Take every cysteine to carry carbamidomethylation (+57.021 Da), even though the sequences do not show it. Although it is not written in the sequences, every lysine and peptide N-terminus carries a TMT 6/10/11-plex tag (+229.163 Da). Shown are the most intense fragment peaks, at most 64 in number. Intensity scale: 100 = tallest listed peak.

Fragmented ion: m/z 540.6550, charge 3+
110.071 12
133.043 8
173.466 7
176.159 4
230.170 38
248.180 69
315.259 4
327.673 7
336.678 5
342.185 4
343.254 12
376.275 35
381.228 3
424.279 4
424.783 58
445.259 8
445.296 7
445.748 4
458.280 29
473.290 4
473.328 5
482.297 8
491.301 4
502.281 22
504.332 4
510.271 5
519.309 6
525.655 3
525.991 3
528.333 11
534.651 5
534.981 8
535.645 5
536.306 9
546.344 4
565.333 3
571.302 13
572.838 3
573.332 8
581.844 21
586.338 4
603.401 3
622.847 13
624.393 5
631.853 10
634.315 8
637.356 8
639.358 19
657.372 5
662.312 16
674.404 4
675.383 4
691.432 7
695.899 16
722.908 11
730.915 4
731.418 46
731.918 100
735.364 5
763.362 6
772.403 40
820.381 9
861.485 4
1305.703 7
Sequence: LDQADKDK, 99%
Modified residues: only the fixed ones
Molecular formula: C62[13C]12H125N14[15N]3O22
Share of listed intensity explained: 39%
Cleavages seen: 7 of 7
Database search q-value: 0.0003
Protein's organism: Chaetomium thermophilum
Measured neutral mass: 1618.943 Da
Annotation: y1 at 376.275, y2 at 491.301, y3²⁺ at 424.783, y4²⁺ at 482.297, y6²⁺ at 581.844, y7²⁺ at 639.358, b1 at 343.254, b2 at 458.280, b3 at 586.338, b4 at 657.372, b5 at 772.403, b6²⁺ at 565.333, b7²⁺ at 622.847, y2-H2O at 473.290, y6-H2O²⁺ at 572.838, y6-NH3²⁺ at 573.332, a1 at 315.259, prec-H2O³⁺ at 534.651, prec-NH3³⁺ at 534.981, tag ion at 230.170

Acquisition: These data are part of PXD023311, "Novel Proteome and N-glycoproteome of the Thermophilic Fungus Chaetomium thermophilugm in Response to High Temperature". The specimen is from Thermochaetoides thermophila. Sample details: strain: CGMCC 3.17990; material: mycelium; medium: CCM medium; time: 3 days growth; temperature: 30, 50 and 55 °C mixed in one TMT set; fraction: 12. The sample was digested using trypsin. Which instrument and fragmentation? Q Exactive Plus and HCD.